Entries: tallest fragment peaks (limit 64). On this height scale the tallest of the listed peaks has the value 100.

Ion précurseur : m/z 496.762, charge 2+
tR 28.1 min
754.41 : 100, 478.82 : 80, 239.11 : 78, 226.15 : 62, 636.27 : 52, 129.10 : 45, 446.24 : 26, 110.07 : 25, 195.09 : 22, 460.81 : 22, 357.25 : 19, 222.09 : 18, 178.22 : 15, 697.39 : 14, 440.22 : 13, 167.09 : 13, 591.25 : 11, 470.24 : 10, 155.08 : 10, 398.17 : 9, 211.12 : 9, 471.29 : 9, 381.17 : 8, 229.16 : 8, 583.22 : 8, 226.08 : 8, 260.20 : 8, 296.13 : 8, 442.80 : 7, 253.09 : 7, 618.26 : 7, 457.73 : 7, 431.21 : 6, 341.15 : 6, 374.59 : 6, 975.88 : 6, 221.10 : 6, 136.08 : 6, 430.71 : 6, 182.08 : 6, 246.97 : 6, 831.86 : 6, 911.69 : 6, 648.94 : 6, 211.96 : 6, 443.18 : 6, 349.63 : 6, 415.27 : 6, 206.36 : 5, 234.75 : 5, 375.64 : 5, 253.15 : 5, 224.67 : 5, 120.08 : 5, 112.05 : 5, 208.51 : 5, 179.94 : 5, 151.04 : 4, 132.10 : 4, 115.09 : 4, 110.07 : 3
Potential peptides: {"THGPENPKL": "99%"}
PTMs: none
Chemical formula: C43H69N13O14
Monoisotopic mass: 991.5087 Da
Bond coverage: 7 of 8
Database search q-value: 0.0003
Protein: ATP-dependent RNA helicase DHX58 (DHX58, Q96C10)
Taxon: Homo sapiens
Peak identities:
132.10 → y1
260.20 → y2
357.25 → y3
471.29 → y4
697.39 → y6
754.41 → y7
446.24 → y8^2+
239.11 → b2
296.13 → b3
636.27 → b6
431.21 → b8^2+
221.10 → b2-H2O
618.26 → b6-H2O
211.12 → a2
155.08 → internal GP
167.09 → internal HG-CO
195.09 → internal HG
226.15 → internal PK
341.15 → internal PEN
398.17 → internal GPEN
110.07 → imm. H

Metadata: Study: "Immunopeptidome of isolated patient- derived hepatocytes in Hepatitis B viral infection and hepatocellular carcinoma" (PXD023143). Sample from Homo sapiens. Conditions of this sample: extract: HLA-I bound peptides (immunoprecipitation). The peptides went into the measurement without being digested by a protease. Spectra from Orbitrap Fusion Lumos, fragmentation method HCD.